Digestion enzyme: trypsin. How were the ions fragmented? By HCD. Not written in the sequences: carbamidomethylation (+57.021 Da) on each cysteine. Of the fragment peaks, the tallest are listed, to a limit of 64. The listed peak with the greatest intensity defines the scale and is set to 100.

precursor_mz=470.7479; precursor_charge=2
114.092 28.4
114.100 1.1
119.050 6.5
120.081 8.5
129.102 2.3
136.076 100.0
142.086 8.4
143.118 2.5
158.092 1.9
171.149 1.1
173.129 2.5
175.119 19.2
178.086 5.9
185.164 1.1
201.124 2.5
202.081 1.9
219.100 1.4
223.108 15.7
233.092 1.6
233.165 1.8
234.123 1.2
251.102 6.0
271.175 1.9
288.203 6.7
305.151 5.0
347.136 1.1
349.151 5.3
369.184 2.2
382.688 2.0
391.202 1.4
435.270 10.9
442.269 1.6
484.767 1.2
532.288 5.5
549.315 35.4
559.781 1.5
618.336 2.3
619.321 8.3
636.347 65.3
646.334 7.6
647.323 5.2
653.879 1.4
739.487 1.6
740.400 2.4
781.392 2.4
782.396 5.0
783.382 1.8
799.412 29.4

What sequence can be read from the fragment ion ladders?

Precursor m/z 470.7479, charge 2+, neutral mass 939.481 Da.

y series | from C-terminus | start H2O + H+ (19.018):
y1 175.119: +156.101 = R
y2 288.203: +113.084 = L/I
y3 435.270: +147.067 = F
y4 549.315: +114.045 = N
y5 636.347: +87.032 = S
y6 799.412: +163.065 = Y
Beyond the last y ion, up to the whole peptide (MH+): 141.08 = V with the terminal +42.01

b series (read from the N-terminus; start 1.007, a proton):
b1 142.086: +141.079 = V with the terminal +42.01
b2 305.151: +163.065 = Y

Spectrum assigned to (+42.01)-VYSNFLR (calc. 939.481 Da). The mass differences alone cannot distinguish L from I.

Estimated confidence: secure
Matched peaks:
175.119 → y1+
288.203 → y2+
435.270 → y3+
549.315 → y4+
636.347 → y5+
799.412 → y6+
142.086 → b1+
305.151 → b2+
158.092 → y1-NH3+
271.175 → y2-NH3+
532.288 → y4-NH3+
618.336 → y5-H2O+
619.321 → y5-NH3+
781.392 → y6-H2O+
391.202 → y6-H2O++
114.092 → a1+
202.081 → internal SN
223.108 → internal YS-CO
233.092 → internal YS-H2O
251.102 → internal YS
349.151 → internal SNF
120.081 → imm(F)
136.076 → imm(Y)